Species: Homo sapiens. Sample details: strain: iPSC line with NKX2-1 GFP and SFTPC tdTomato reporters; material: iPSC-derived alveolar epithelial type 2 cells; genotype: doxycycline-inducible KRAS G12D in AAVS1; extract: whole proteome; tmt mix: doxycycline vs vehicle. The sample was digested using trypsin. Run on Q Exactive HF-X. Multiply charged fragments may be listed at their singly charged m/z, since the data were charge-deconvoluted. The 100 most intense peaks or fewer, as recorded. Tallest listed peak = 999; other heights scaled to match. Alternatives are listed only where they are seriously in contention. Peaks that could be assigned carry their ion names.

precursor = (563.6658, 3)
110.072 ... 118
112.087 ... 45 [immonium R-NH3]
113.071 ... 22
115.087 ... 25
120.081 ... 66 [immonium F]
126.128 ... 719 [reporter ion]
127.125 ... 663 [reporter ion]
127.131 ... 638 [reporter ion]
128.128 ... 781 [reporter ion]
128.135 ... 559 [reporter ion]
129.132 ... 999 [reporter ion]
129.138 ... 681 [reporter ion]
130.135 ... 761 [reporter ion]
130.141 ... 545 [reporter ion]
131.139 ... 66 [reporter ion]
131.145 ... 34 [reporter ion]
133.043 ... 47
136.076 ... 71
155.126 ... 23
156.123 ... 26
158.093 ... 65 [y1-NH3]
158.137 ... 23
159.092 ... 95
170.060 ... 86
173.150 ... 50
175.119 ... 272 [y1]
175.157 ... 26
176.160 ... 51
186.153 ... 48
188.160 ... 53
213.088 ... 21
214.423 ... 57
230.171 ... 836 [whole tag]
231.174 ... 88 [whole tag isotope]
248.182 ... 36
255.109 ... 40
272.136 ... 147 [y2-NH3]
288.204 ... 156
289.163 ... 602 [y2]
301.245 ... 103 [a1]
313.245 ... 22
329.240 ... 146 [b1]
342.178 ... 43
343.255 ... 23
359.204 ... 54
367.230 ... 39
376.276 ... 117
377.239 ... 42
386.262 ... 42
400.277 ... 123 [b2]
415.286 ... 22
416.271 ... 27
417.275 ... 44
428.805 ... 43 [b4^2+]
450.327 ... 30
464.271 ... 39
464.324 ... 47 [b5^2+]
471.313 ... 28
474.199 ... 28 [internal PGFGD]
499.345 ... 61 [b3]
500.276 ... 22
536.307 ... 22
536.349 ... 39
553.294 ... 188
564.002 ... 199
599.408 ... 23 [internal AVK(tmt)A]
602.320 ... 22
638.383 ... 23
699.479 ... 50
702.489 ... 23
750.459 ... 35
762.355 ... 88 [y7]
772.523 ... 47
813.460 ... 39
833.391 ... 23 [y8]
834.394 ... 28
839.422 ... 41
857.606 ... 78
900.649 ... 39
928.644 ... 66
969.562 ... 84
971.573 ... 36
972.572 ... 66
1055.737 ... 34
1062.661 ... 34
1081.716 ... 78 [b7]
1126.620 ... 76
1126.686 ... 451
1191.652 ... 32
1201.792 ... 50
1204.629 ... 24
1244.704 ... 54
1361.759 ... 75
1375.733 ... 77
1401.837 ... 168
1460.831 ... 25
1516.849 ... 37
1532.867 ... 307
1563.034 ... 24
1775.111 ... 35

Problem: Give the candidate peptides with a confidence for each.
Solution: (tmt)-VAVK(tmt)APGFGDNR
Confidence: 99%

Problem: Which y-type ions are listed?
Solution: y1, y2, y7 and y8.

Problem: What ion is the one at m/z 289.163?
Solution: The peak at m/z 289.163 belongs to y2, i.e. the last 2 residues (NR), charge 1+.

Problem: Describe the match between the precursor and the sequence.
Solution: Theoretical m/z = 563.6665, thus error = -1.2 ppm.